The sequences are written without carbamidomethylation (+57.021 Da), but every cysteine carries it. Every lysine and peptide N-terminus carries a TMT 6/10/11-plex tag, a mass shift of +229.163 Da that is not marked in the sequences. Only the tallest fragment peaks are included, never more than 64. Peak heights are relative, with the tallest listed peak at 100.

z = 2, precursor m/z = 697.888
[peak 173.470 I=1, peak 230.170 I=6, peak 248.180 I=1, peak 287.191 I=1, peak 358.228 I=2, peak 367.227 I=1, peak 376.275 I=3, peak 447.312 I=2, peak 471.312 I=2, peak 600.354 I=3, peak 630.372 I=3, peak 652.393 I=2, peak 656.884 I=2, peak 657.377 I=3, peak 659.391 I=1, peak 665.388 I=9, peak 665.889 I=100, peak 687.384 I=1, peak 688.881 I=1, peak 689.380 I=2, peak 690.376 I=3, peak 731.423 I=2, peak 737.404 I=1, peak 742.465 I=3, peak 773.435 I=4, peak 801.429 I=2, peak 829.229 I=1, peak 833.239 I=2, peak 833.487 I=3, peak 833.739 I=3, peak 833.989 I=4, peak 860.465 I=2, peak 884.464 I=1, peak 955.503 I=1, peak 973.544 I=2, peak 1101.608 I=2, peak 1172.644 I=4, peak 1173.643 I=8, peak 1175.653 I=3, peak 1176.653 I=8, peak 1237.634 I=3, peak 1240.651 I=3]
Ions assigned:
y1 +K: 376.28
y2 +A: 447.31
b1 +G: 287.19
b2 +A: 358.23
b3 +L: 471.31
b4 +E: 600.35
b5 +S: 687.38
b6 +N: 801.43
y4-H2O: 690.38
y5-CH4SO: 731.42
y6-CH4SO: 860.47
y7-CH4SO: 973.54
b7-CH4SO: 884.46
b8-CH4SO: 955.50
a5: 659.39
a6: 773.44
prec-CH4SO^2: 665.89
prec-H2O^2: 688.88
prec-NH3^2: 689.38
intact tag: 230.17
Top candidate: GALESNM[Oxidation]AK, probability 0.90
PTMs: oxidation on M7
Backbone bonds with an ion: 8 of 8
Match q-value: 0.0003
From protein: Putative inorganic phosphate transporter protein (CTHT_0007540, G0RYQ7)
Location: 131-139
Residues the ladder does not order: none

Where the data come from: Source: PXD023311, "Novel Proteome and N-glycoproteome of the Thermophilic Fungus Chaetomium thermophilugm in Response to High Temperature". The sample was sourced from Thermochaetoides thermophila. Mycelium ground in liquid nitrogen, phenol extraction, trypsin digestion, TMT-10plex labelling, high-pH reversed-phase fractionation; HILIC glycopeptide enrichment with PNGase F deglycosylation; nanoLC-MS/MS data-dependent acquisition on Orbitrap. Recorded for this sample: strain: CGMCC 3.17990; material: mycelium; medium: CCM medium; time: 3 days growth; temperature: 30, 50 and 55 °C mixed in one TMT set; fraction: 17. Proteolysis: trypsin. The instrument in this experiment was Q Exactive Plus; ions were fragmented by HCD.